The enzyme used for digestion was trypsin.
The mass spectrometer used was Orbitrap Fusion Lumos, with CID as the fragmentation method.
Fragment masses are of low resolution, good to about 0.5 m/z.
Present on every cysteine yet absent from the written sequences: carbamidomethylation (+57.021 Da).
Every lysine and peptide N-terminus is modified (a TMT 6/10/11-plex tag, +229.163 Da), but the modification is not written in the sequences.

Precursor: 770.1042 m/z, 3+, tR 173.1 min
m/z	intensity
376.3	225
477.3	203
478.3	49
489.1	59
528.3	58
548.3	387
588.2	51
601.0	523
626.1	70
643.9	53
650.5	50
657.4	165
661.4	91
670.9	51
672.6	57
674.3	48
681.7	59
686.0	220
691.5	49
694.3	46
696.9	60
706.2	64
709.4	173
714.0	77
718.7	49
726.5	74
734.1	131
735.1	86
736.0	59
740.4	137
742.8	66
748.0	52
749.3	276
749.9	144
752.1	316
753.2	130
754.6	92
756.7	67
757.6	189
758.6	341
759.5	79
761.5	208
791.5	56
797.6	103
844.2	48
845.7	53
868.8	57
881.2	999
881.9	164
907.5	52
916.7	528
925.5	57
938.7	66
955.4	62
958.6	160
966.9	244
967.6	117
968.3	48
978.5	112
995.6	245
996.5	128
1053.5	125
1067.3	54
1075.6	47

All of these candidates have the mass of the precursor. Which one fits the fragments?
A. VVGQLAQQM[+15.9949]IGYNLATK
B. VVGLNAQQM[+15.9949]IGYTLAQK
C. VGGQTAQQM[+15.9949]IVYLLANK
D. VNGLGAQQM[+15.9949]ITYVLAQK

A, which is VVGQLAQQM[+15.9949]IGYNLATK. Ion types: b and y; matched: 12 for A, 2 for B, 3 for C and 1 for D.

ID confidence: confident
What each peak is: 376.3 [y1], 477.3 [y2], 478.3 [y2 M+1], 548.3 [y3], 601.0 [b9++], 657.4 [b10++], 661.4 [y4], 686.0 [b11++], 709.4 [b5-NH3], 726.5 [b5], 758.6 [b12-H2O++], 797.6 [b6], 881.2 [b14++], 916.7 [b15++], 925.5 [b7], 938.7 [y6], 966.9 [b16++], 978.5 [y7-NH3], 995.6 [y7], 996.5 [y7 M+1]